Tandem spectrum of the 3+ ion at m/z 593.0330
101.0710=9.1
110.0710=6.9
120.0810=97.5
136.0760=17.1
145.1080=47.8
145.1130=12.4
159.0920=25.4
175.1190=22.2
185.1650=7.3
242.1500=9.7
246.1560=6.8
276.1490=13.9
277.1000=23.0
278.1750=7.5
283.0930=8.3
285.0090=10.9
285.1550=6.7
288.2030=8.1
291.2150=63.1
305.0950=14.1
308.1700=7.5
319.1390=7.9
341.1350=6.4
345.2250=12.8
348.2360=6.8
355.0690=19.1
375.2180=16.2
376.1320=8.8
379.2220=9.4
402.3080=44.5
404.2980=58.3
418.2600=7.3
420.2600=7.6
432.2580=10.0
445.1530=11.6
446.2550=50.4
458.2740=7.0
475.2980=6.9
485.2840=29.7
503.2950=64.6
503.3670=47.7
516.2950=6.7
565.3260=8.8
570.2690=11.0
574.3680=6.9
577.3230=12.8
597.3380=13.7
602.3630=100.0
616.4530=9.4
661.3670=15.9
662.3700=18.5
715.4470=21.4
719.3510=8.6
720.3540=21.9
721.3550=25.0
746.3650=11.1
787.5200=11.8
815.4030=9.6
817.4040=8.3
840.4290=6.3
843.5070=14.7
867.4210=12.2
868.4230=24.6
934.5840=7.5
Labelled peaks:
291.2150	y1
404.2980	y2
503.3670	y3
616.4530	y4
787.5200	y6
934.5840	y7
246.1560	b1
345.2250	b2
432.2580	b3
503.2950	b4
602.3630	b5
715.4470	b6
843.5070	b7
485.2840	b4-H2O
475.2980	a4
574.3680	a5
242.1500	internal-LQ
285.1550	internal-GNI
319.1390	internal-FGN
101.0710	imm(Q)
120.0810	imm(F)
145.1080	cleaved tag
Best candidate: (+144.10)-TVSAVLQFGNIVLK(+144.10)
Certainty: confident, 99%
Elemental formula: C77[13C]6H141N19[15N]2O21; Theoretical neutral mass: 1776.0753 Da; Share of listed intensity explained: 52%; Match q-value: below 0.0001; Protein match: Myosin-14 (Myh14, Q6URW6); Residues: 372-385; Organism: Mus musculus

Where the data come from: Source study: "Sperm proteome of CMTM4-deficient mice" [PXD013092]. The sample was taken from Mus musculus. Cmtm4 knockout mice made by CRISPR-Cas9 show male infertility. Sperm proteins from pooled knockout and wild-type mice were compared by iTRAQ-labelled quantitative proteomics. Recorded for this sample: material: sperm; itraq mix: Cmtm4 knockout and wild type. Protein digestion was performed with trypsin. Data acquired on Q Exactive.